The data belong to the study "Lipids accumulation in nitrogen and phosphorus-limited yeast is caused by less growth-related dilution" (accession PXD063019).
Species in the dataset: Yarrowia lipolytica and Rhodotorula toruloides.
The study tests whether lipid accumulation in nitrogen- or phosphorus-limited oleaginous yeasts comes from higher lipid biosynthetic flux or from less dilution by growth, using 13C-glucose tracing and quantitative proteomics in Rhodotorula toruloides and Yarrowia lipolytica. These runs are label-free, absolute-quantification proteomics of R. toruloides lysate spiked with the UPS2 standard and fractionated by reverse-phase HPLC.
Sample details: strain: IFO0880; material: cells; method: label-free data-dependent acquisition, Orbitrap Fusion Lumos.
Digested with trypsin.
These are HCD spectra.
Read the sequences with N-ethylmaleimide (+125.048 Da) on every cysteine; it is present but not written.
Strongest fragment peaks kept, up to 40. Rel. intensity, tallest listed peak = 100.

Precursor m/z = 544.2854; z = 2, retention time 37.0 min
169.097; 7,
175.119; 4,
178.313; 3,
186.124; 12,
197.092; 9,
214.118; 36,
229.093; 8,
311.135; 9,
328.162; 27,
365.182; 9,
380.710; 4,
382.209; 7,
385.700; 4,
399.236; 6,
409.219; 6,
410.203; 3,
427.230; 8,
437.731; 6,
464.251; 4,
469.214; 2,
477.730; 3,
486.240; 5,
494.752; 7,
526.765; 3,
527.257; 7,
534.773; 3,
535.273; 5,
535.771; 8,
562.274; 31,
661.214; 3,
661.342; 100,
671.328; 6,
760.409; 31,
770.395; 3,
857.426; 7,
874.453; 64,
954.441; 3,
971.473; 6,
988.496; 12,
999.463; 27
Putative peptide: VNNVVH[Oxidation]SFR, 0.75
Observed mass: 1086.556 Da
Assigned peaks:
175.119: y1
409.219: y3
562.274: y4
661.342: y5
760.409: y6
380.710: y6++
874.453: y7
437.731: y7++
988.496: y8
494.752: y8++
214.118: b2
328.162: b3
427.230: b4
857.426: y7-NH3
971.473: y8-NH3
486.240: y8-NH3++
197.092: b2-NH3
311.135: b3-NH3
410.203: b4-NH3
186.124: a2
399.236: a4
535.771: p-NH3++
229.093: NN internal